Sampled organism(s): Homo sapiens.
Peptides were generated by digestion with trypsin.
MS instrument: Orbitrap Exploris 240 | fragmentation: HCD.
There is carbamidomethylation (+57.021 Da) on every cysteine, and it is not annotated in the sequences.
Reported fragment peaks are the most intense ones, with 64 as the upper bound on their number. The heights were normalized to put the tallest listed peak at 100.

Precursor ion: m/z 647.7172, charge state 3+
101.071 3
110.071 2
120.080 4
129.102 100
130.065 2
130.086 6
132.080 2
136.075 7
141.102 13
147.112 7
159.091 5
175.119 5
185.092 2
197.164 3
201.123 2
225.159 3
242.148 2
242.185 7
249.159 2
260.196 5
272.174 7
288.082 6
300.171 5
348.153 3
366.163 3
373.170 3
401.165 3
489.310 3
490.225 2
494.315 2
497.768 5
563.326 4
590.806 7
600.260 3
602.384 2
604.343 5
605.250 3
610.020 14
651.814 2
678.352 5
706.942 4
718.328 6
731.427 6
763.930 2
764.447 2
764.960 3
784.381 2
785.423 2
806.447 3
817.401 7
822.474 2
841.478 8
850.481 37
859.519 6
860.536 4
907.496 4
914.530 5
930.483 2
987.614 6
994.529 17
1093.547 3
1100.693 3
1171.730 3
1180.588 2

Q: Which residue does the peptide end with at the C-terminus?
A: K, that is, lysine.

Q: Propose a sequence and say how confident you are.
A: LKGDDLQAIKKELTQIK
Confidence: 99%

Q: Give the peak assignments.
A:
  101.071 Imm-Q
  129.102 y1-H2O
  130.086 y1-NH3
  141.102 b3-H2O^2
  147.112 y1
  225.159 b2-NH3
  242.185 b2
  260.196 y2
  288.082 int GDD
  401.165 int GDDL
  494.315 y8^2
  602.384 y5
  610.020 y16^3
  706.942 y12^2
  731.427 y6
  764.447 y13^2
  841.478 b15^2
  850.481 y15^2
  859.519 y7
  914.530 y16^2
  987.614 y8
  1100.693 y9
  1171.730 y10